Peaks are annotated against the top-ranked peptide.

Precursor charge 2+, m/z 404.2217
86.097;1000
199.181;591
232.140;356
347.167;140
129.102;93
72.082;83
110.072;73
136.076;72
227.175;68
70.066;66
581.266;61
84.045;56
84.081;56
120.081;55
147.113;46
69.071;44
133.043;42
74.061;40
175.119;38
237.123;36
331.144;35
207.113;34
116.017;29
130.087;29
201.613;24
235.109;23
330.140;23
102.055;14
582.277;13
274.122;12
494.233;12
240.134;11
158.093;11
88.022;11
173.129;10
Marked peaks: 86.097 imm(L/I), 120.081 imm(F), 158.093 y1-17, 175.119 y1, 199.181 a2, 227.175 b2, 494.233 y4, 581.266 y5
Sequence: LISGDFR
Estimated confidence: 0.70
Other contenders: other 0.30
Precursor neutral mass: 806.429 Da

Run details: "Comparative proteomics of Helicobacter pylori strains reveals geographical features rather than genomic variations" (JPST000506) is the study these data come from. The digest was prepared with trypsin.